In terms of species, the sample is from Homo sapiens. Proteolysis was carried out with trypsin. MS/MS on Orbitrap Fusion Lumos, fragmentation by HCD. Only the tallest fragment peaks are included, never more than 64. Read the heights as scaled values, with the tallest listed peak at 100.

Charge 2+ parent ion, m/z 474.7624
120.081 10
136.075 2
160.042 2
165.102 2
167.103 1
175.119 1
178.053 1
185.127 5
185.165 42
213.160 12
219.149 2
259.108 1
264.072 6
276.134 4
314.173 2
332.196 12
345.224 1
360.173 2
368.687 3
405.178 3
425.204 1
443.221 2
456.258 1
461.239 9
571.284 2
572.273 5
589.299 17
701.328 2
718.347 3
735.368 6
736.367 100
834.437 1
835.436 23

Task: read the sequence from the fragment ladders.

Given a precursor m/z of 474.7624 and a charge of 2+, the neutral mass equals 947.510 Da.

y series, C-terminal residue first, counted from water plus a proton (19.018):
y1 185.127: +166.109 = R(+10.01)
y2 332.196: +147.069 = F
y3 461.239: +129.043 = E
y4 589.299: +128.060 = Q
y5 736.367: +147.068 = F
y6 835.436: +99.069 = V
Step from the final y ion to the whole peptide (MH+): 113.08 = L/I

Matched to IVFQEFR[Label:13C(6)15N(4)], 947.510 Da calc. The mass differences alone cannot distinguish L from I.

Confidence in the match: 99%
Assigned peaks: 185.13 y1 +R[Label:13C(6)15N(4)], 332.20 y2 +F, 461.24 y3 +E, 589.30 y4 +Q, 736.37 y5 +F, 368.69 y5^2+, 835.44 y6 +V, 213.16 b2 +IV, 571.28 y4-H2O, 572.27 y4-NH3, 360.17 y5-NH3^2+, 185.17 a2, 276.13 int. FQ, 405.18 int. FQE, 120.08 immonium F